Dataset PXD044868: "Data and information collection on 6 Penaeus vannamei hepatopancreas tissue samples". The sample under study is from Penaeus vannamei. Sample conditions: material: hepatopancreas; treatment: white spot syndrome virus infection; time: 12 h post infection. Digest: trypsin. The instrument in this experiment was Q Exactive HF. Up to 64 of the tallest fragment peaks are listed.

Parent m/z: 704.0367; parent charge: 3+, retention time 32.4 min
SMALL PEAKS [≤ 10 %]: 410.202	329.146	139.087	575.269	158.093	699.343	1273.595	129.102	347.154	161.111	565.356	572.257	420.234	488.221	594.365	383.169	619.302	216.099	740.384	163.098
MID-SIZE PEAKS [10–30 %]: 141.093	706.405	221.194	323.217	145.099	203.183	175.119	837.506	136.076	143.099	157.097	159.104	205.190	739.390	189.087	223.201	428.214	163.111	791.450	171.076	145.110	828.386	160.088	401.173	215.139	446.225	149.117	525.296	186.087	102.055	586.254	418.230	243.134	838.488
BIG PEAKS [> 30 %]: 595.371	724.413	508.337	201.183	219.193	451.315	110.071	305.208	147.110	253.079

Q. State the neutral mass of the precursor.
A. 2109.088 Da, where the mass equals 3 times (m/z − 1.00728).

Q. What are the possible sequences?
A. TSTGVEINAGGTNALESGK(+304.21)
Reliability: 99%
Not ruled out: -

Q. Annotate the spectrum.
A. y3+ 595.371, y4+ 724.413, y2+ 508.337, y1+ 451.315, y4-H2O+ 706.405, y5+ 837.506, b2+ 189.087, b5-H2O+ 428.214, b2-H2O+ 171.076, b5+ 446.225, int. AGG 186.087, immonium E 102.055, a5+ 418.230, b4-H2O+ 329.146, b6+ 575.269, b14+ 1273.595, b4+ 347.154, int. GGT 216.099

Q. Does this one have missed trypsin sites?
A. The peptide contains none.

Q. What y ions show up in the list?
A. y1, y2, y3, y4 and y5.